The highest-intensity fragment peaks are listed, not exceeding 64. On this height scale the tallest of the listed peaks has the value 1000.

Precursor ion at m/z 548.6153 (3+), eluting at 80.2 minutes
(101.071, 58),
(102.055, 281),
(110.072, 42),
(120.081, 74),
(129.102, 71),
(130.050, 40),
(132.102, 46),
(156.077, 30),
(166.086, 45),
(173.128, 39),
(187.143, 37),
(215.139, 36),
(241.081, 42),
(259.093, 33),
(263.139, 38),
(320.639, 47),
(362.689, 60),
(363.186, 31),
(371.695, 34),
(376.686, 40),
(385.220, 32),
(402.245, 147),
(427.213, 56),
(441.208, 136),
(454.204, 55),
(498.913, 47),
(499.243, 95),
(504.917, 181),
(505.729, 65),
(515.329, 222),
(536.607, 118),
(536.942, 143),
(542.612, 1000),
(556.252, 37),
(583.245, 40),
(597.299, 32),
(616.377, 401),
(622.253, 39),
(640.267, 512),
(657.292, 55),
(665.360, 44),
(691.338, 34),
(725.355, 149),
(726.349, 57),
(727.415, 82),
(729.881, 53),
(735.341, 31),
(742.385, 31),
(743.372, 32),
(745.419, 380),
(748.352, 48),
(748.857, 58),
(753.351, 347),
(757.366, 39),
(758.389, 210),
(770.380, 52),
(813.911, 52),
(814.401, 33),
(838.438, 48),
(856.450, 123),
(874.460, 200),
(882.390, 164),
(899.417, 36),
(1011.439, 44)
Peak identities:
| m/z | ion |
|---|---|
| 542.61 | parent-H2O+++ |
| 640.27 | b6-NH3 |
| 616.38 | y5 |
| 745.42 | y6 |
| 753.35 | b7-NH3 |
| 102.06 | imm. E |
| 515.33 | y4 |
| 758.39 | y13++ |
| 874.46 | y7 |
| 882.39 | b8-NH3 |
| 402.25 | y3 |
| 441.21 | b8-H2O++ |
| 856.45 | y7-H2O |
| 727.42 | y6-H2O |
| 505.73 | b9-H2O++ |
| 748.86 | b13-NH3++ 13C |
| 101.07 | a1 |
| 454.20 | b4-NH3 |
| 657.29 | b6 |
| 729.88 | y12++ |
| 770.38 | b7 |
| 748.35 | b13-NH3++ |
| 320.64 | b6-NH3++ |
| 132.10 | y1 |
| 665.36 | y11++ |
| 1011.44 | b9-NH3 |
| 241.08 | internal EE-H2O |
| 583.25 | b5-NH3 |
| 376.69 | b7-H2O++ |
| 556.25 | b10-H2O++ |
| 187.14 | internal TL-CO |
| 215.14 | internal TL |
| 899.42 | b8 |
| 691.34 | b12-NH3++ |
| 259.09 | internal EE |
| 385.22 | y3-NH3 |
| 742.39 | a7 |
ID: QGEREGLEETLRNL
ID confidence: 99%
Modifications: none
Elemental formula: C67H114N22O26
Monoisotopic mass: 1642.8275 Da
Error: -2.1 ppm
Cleavages seen: 10 of 13
Measured neutral mass: 1642.824 Da
Order not fixed by the main ion series: R4-G6, R12-N13

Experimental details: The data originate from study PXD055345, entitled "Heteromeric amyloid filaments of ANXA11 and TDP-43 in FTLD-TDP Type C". Species sampled: Homo sapiens. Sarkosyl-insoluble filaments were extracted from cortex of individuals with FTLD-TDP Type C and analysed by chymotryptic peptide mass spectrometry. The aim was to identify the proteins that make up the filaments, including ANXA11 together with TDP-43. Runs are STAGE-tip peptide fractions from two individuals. Sample details: material: prefrontal cortex, sarkosyl-insoluble filament extract; clinical group: FTLD-TDP type C; extract: sarkosyl-insoluble, chymotrypsin digest; fraction: 2. Digestion: chymotrypsin. Note that the data were acquired on Q Exactive Plus with HCD fragmentation.